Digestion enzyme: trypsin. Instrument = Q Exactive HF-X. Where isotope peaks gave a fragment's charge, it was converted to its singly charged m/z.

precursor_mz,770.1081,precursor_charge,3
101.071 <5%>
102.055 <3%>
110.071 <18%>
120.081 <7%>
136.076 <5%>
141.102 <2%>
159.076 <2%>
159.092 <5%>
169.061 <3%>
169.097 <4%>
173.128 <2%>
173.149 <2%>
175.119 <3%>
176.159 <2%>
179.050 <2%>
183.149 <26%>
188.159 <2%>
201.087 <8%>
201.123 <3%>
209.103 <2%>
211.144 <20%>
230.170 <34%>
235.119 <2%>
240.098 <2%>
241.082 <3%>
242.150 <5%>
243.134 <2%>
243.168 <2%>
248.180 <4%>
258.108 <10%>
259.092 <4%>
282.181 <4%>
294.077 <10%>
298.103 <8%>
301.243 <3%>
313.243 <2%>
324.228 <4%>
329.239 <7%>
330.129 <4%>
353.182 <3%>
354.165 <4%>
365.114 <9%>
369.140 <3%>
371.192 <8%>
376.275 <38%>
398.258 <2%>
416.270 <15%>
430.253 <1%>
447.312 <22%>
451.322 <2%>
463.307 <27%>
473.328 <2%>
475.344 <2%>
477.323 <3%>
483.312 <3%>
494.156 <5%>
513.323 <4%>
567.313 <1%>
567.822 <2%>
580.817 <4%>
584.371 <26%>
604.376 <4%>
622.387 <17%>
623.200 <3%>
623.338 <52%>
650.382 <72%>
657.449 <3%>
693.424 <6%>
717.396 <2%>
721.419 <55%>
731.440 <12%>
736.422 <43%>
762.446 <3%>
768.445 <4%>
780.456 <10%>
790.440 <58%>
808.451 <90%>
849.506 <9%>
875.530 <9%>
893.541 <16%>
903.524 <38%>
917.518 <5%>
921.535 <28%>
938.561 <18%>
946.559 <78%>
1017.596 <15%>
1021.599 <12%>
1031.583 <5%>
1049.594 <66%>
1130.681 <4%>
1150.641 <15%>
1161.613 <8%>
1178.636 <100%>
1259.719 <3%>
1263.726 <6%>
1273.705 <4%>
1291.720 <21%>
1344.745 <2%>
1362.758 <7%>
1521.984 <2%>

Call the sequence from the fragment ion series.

The 3+ precursor ion, m/z 770.1081, has neutral mass 2307.302 Da.

We read the y series from the C-terminus, starting from water plus a proton (19.018):
y1 376.275: +357.257 = K(+229.16)
y2 463.307: +87.032 = S
y3 623.338: +160.031 = C(+57.02)
y4 736.422: +113.084 = L/I
y5 849.506: +113.084 = L/I
y6 946.559: +97.053 = P
y7 1017.596: +71.037 = A
y8 1130.681: +113.085 = L/I
y9 1259.719: +129.038 = E
The last y ion falls 1048.59 short of MH+, which corresponds to a gap, left open

For the b series, read from the N-terminus and start from a proton (1.007):
b1 329.239: +328.232 = V with the terminal +229.16
b2 416.270: +87.031 = S
b3 513.323: +97.053 = P
b4 650.382: +137.059 = H
b5 721.419: +71.037 = A
b6 808.451: +87.032 = S
b7 921.535: +113.084 = L/I
b8 1049.594: +128.059 = Q
b9 1178.636: +129.042 = E
b10 1291.720: +113.084 = L/I
b11 1362.758: +71.038 = A

The matching peptide is [TMT6plex]-VSPHASLQELAPIIC[Carbamidomethyl]SK[TMT6plex]; 2307.303 Da is its calculated mass. Caveat: nothing in these steps tells L from I.

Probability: 0.99
Explained peaks: 101.07 is imm Q; 102.06 is imm E; 110.07 is imm H; 141.10 is internal AP-CO; 159.08 is internal AS; 169.10 is internal AP; 173.13 is internal SL-CO; 183.15 is internal PI-CO; 201.12 is internal SL; 209.10 is internal HA; 211.14 is internal PI; 230.17 is cleaved tag; 235.12 is internal PH; 240.10 is internal QE-H2O; 242.15 is internal LQ; 243.13 is internal EL; 258.11 is internal QE; 282.18 is internal LAP; 301.24 is a1; 324.23 is internal PII; 329.24 is b1; 353.18 is internal LQE-H2O; 371.19 is internal LQE; 376.28 is y1; 398.26 is b2-H2O; 416.27 is b2; 463.31 is y2; 513.32 is b3; 580.82 is b9-H2O(2+); 622.39 is a4; 623.34 is y3; 650.38 is b4; 693.42 is a5; 721.42 is b5; 736.42 is y4; 780.46 is a6; 790.44 is b6-H2O; 808.45 is b6; 849.51 is y5; 893.54 is a7; 903.52 is b7-H2O; 921.54 is b7; 946.56 is y6; 1017.60 is y7; 1021.60 is a8; 1031.58 is b8-H2O; 1049.59 is b8; 1130.68 is y8; 1150.64 is a9; 1161.61 is b9-NH3; 1178.64 is b9; 1259.72 is y9; 1263.73 is a10; 1273.71 is b10-H2O; 1291.72 is b10; 1344.75 is b11-H2O; 1362.76 is b11